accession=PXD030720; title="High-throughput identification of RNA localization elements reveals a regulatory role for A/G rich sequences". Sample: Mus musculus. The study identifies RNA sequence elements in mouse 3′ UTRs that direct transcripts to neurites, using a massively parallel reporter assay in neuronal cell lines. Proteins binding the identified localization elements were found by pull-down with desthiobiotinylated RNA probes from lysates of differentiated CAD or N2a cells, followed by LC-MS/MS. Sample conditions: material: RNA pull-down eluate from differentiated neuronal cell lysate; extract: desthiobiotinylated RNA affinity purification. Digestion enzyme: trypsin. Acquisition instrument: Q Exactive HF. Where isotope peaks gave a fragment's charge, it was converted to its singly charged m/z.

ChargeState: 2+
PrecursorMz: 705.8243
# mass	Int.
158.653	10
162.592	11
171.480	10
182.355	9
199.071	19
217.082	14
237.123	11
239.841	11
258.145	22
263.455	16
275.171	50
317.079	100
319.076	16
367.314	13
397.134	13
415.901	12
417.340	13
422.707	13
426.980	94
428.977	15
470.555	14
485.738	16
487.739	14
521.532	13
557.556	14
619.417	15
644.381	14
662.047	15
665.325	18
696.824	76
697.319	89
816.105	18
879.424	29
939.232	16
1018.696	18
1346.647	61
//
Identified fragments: [(199.071, "b2-H2O"), (217.082, "b2"), (258.145, "y2-NH3"), (275.171, "y2"), (696.824, "p-H2O^2+"), (697.319, "p-NH3^2+"), (879.424, "y7")]
Ranking:
  ESESVDKVM(ox)DQK [90%]
Molecular formula: C56H95N15O25S | Share of listed intensity explained: 33% | Cleavages seen: 3 of 11 | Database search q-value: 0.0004 | Organism: Mus musculus | Neutral mass: 1409.634 Da | Order taken from the database: E1-S2, E3-V5, D6-D10, Q11-K12